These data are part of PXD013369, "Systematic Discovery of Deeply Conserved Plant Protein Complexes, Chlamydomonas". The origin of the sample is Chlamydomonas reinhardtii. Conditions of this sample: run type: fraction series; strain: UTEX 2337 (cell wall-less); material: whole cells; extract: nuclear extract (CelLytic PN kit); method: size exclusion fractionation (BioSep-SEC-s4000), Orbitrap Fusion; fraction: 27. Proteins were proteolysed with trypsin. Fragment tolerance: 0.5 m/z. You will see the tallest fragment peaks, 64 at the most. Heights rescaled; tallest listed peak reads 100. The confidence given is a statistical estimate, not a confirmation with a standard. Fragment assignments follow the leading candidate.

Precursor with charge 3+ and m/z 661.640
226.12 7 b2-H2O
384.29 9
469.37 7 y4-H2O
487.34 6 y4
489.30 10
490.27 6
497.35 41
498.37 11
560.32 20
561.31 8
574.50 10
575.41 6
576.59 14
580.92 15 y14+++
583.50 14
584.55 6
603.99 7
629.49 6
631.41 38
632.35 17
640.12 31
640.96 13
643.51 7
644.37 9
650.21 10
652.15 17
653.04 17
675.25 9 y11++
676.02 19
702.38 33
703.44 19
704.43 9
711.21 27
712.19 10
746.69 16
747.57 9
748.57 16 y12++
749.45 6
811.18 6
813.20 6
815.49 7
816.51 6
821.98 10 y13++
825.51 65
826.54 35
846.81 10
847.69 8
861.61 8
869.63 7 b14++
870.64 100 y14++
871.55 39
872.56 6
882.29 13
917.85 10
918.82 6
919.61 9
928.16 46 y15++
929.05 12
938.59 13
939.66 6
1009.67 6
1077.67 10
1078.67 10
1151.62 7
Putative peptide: KDPFFC(cam)GHDNYDQLVK (0.99)
Modified residues: carbamidomethylation on C6 | Elemental formula: C89H127N23O27S | Bonds covered: 7 of 15 | Protein match: non-specific serine/threonine protein kinase (CHLRE_14g619166v5, A0A2K3CXV1) | Position in protein: 202-217 | Precursor neutral mass: 1981.898 Da | Residues the ladder does not order: C6-D12, Q13-L14, V15-K16